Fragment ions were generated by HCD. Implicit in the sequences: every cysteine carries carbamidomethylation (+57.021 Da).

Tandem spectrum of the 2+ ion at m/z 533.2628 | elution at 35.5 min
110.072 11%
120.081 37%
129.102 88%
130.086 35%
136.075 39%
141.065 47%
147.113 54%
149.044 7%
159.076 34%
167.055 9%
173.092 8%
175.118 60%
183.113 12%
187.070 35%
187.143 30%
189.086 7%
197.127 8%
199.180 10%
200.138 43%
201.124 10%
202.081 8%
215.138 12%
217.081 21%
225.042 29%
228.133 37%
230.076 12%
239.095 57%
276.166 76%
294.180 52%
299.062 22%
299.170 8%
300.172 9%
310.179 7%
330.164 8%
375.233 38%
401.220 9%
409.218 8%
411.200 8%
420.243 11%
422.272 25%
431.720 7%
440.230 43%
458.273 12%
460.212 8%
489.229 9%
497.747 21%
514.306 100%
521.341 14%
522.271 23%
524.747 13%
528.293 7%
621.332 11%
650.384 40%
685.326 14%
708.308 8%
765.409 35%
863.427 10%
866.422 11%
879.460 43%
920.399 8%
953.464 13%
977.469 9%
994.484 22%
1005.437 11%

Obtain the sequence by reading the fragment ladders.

Precursor record: m/z 533.2628 | charge 2+ | neutral mass 1064.511 Da.

y series, reading in from the C-terminus, initial value water plus a proton (19.018):
y1 147.113: +128.095 = K
y2 294.180: +147.067 = F
y3 422.272: +128.092 = K
y4 521.341: +99.069 = V
y5 650.384: +129.043 = E
y6 765.409: +115.025 = D
y7 879.460: +114.051 = N
y8 994.484: +115.024 = D
From the final y ion to the whole peptide (MH+): 71.03 = A

Peptide: ADNDEVKFK | calculated mass: 1064.514 Da.

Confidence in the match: 99%
Peak annotations: immonium F = 120.081 | y1-H2O = 129.102 | y1-NH3 = 130.086 | y1 = 147.113 | a2 = 159.076 | b2 = 187.070 | y2 = 294.180 | y3 = 422.272 | y7-NH3²⁺ = 431.720 | y7²⁺ = 440.230 | b8²⁺ = 460.212 | y8-NH3²⁺ = 489.229 | y8²⁺ = 497.747 | y4 = 521.341 | p-NH3²⁺ = 524.747 | y5 = 650.384 | y6 = 765.409 | y7 = 879.460 | y8-NH3 = 977.469 | y8 = 994.484